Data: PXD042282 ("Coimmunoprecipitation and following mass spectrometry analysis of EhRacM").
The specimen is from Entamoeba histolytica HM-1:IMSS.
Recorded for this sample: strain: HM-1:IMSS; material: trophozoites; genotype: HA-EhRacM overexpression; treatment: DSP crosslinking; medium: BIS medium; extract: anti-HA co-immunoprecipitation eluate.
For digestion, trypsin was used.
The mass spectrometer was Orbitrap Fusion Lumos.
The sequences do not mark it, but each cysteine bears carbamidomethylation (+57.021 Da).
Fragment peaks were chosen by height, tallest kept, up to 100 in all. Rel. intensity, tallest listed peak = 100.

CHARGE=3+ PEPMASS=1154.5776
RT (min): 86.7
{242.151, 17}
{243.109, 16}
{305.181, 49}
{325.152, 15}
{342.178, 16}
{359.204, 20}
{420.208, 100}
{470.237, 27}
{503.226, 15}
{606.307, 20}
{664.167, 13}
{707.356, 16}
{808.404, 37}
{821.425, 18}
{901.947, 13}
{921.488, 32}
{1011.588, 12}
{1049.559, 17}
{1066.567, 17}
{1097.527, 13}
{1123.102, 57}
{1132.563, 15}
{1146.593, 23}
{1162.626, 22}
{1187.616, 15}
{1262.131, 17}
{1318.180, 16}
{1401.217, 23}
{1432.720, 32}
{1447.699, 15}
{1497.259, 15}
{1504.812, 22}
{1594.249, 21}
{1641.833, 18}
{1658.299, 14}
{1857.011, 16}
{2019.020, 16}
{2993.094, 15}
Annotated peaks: 305.181: y3 +GTK | 420.208: y4 +N(+0.98) | 606.307: y6 +SV | 707.356: y7 +T | 808.404: y8 +T | 921.488: y9 +I | 1049.559: y10 +Q | 1162.626: y11 +L | 1641.833: y15 | 821.425: y15^2+ | 2019.020: y18 +YTL | 1066.567: y19^2+ +I | 1187.616: y21^2+ +NQ | 1432.720: y25^2+ | 342.178: b3 +NLN | 470.237: b4 +Q | 1658.299: b29^2+ | 325.152: b3-NH3 | 1262.131: b21-H2O^2+ | 242.151: int. QI | 243.109: int. NQ | 503.226: int. LM(+15.99)NQ
Top candidate: NLNQQTELM(+15.99)NQIYTLHNDILQITTSVN(+0.98)GTK (prob. 0.99)
Modified residues: oxidation on M9 and deamidation on N27
Theoretical neutral mass: 3460.7144 Da
Explained intensity: 64%
Cleavages seen: 16 of 29